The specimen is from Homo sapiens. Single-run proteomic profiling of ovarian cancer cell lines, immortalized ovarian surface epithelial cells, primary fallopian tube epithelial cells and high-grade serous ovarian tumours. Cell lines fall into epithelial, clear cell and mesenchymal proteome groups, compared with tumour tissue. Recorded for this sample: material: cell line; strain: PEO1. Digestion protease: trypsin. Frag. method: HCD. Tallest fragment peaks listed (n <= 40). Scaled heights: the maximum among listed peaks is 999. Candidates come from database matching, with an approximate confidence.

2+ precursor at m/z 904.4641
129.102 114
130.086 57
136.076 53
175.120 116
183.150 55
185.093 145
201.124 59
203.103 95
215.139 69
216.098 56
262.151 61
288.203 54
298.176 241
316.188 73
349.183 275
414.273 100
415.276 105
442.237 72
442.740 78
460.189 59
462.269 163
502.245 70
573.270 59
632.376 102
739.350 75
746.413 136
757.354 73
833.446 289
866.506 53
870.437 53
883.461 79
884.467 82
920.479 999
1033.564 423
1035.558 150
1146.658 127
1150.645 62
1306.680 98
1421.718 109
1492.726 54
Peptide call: TTLADC[Carbamidomethyl]LISSNGIISSR, probability 99%
Mods: carbamidomethylation on C6 | Calculated monoisotopic mass: 1806.9146 Da | Taxon: Homo sapiens | Neutral mass: 1806.914 Da
What each peak is: 175.120 (y1), 262.151 (y2), 349.183 (y3), 462.269 (y4), 632.376 (y6), 746.413 (y7), 833.446 (y8), 920.479 (y9), 1033.564 (y10), 1146.658 (y11), 1306.680 (y12), 1421.718 (y13), 1492.726 (y14), 203.103 (b2), 316.188 (b3), 502.245 (b5), 185.093 (b2-H2O), 298.176 (b3-H2O), 757.354 (b7-H2O), 870.437 (b8-H2O), 201.124 (internal IS), 215.139 (internal TL), 460.189 (internal LADC[Carbamidomethyl])